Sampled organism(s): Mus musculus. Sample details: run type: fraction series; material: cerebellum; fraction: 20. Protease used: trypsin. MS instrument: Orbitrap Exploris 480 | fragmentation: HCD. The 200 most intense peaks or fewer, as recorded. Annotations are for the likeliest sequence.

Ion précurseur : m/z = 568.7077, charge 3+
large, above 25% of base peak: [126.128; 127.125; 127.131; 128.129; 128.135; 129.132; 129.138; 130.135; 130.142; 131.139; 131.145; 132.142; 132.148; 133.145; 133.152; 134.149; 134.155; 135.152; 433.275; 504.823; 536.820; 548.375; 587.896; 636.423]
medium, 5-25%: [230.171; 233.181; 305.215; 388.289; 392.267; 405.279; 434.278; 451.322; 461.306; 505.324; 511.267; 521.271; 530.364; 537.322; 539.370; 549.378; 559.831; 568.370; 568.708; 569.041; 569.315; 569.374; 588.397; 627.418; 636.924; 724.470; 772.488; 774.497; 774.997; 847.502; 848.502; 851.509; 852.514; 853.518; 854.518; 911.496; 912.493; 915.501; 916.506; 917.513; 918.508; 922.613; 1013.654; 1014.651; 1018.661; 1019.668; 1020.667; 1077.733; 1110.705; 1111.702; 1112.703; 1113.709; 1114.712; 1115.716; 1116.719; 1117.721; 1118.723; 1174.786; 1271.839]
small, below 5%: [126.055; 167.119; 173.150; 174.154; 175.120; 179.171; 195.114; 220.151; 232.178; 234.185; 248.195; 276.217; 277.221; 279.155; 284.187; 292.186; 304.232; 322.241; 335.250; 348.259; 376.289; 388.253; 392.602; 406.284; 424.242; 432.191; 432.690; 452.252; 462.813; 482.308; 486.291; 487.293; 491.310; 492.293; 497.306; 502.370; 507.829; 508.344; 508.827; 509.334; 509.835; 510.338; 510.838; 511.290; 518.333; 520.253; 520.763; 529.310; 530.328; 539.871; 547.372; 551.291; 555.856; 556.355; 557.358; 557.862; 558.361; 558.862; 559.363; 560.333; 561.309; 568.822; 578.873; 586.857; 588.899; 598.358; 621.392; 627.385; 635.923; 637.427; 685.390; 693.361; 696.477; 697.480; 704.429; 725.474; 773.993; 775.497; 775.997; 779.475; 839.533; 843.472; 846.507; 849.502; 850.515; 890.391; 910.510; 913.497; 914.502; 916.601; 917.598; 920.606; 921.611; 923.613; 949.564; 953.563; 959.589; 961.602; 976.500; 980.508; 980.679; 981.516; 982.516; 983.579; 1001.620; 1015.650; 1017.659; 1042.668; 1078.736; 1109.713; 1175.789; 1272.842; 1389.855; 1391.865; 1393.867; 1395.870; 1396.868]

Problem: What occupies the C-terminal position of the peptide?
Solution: Lysine (K)

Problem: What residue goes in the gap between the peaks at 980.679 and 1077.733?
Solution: The gap equals 97.054 and corresponds to proline (P), which has a residue mass of 97.053.

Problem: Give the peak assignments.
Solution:
451.32	y1 +K[+304.2071]
548.38	y2 +P
980.68	y3 +K[+304.2071]
1077.73	y4 +P
539.37	y4^2+
1174.79	y5 +P
587.90	y5^2+
392.27	y5^3+
1271.84	y6 +P
636.42	y6^2+
433.28	b1 +[+304.2071]-Q
530.33	b2 +P
627.39	b3 +P
578.87	b5^2+ +PK[+304.2071]
530.36	y2-H2O
405.28	a1
568.71	prec^3+
627.42	int(PPK[+304.2071])
724.47	int(PPPK[+304.2071])
305.22	intact tag
126.13	reporter ion
127.13	reporter ion
127.13	reporter ion
128.13	reporter ion
128.14	reporter ion
129.13	reporter ion
129.14	reporter ion
130.14	reporter ion
130.14	reporter ion
131.14	reporter ion
131.15	reporter ion
132.14	reporter ion
132.15	reporter ion
133.15	reporter ion
133.15	reporter ion
134.15	reporter ion
134.16	reporter ion
135.15	reporter ion
392.60	y5^3+ isotope
406.28	a1 isotope
434.28	b1 isotope
539.87	y4^2+ isotope
549.38	y2 isotope
569.04	prec^3+ isotope
569.37	prec^3+ 2nd isotope
588.40	y5^2+ isotope
588.90	y5^2+ 2nd isotope
636.92	y6^2+ isotope
637.43	y6^2+ 2nd isotope
725.47	int(PPPK[+304.2071]) isotope
1078.74	y4 isotope
1175.79	y5 isotope
1272.84	y6 isotope

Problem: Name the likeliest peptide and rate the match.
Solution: [+304.2071]-QPPPK[+304.2071]PK[+304.2071]
Reliability: high